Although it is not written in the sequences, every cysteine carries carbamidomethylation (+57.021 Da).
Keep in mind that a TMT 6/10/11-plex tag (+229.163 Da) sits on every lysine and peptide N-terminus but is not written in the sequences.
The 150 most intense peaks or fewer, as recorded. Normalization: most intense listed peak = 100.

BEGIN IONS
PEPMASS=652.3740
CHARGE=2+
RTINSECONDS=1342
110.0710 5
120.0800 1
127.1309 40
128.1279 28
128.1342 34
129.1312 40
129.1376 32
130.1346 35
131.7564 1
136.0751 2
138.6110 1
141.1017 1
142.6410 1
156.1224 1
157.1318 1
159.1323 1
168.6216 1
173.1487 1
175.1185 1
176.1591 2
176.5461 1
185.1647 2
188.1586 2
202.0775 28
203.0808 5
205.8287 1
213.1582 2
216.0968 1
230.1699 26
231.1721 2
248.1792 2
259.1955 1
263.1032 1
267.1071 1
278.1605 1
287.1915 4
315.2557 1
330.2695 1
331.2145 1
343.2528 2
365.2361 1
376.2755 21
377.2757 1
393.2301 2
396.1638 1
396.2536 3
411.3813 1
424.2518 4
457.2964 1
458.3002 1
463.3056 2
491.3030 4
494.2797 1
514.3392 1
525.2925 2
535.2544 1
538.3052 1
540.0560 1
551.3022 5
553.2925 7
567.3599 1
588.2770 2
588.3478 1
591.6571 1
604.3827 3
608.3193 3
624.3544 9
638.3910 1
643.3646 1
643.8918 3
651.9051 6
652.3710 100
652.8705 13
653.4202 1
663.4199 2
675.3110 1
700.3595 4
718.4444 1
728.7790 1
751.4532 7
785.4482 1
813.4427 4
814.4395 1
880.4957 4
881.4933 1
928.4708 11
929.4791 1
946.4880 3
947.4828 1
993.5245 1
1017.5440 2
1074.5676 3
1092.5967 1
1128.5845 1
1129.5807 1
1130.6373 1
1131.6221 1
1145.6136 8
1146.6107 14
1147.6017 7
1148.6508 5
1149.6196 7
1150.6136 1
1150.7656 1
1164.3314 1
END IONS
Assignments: 110.0710 imm(H) | 120.0800 imm(F) | 127.1309 tag reporter | 128.1279 tag reporter | 128.1342 tag reporter | 129.1312 tag reporter | 129.1376 tag reporter | 130.1346 tag reporter | 230.1699 cleaved tag | 231.1721 cleaved tag isotope | 259.1955 a1 | 287.1915 b1 | 376.2755 y1 | 377.2757 y1 isotope | 396.2536 a2 | 424.2518 b2 | 491.3030 y2 | 525.2925 a3 | 553.2925 b3 | 604.3827 y3 | 643.3646 prec-H2O++ | 652.3710 prec++ | 652.8705 prec++ isotope | 700.3595 b4 | 751.4532 y4 | 785.4482 a5 | 813.4427 b5 | 814.4395 b5 isotope | 880.4957 y5 | 881.4933 y5 isotope | 928.4708 b6 | 929.4791 b6 isotope
Peptide matches:
  GHEFLDK - secure, 99%
Monoisotopic mass: 1302.7338 Da; Precursor mass error: -0.3 ppm; Share of listed intensity explained: 72%; Bonds covered: 6 of 6; Order not shown by the fragments: none

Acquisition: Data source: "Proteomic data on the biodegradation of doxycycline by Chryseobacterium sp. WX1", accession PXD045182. Biological source: Chryseobacterium sp. P567. Recorded for this sample: strain: WX1; material: cells; time: 24 h; medium: doxycycline degradation medium. The digestion used trypsin. Fragmentation by HCD; spectra measured on Orbitrap Exploris 480.